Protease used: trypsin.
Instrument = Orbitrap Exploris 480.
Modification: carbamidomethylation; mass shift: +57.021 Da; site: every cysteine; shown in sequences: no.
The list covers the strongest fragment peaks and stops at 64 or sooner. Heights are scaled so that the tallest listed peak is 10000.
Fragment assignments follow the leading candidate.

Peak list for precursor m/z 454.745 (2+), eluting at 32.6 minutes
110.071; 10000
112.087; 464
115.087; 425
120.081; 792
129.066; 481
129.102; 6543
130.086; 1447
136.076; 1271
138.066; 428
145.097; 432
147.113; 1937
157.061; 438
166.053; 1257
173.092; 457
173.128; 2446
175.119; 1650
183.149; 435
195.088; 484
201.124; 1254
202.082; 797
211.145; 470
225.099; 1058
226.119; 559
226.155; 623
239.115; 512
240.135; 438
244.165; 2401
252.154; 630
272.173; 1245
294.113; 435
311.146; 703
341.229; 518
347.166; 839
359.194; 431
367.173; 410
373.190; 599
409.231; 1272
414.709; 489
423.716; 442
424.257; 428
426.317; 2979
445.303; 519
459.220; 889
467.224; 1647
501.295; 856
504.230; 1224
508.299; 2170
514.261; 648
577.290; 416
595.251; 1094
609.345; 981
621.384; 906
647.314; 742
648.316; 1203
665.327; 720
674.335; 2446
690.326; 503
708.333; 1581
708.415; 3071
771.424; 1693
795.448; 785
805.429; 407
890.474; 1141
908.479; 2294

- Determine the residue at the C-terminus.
  Lysine [K].

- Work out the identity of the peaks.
  y1+ 147.113 | y2+ 244.165 | y7+ 771.424 | b2+ 225.099 | b4+ 467.224 | b6+ 665.327 | y1-H2O+ 129.102 | y1-NH3+ 130.086 | y2-H2O+ 226.155 | y4-H2O+ 424.257 | b6-H2O+ 647.314 | precursor+ 908.479 | immonium H 110.071

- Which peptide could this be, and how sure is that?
  1. HSLEPTPK (99%)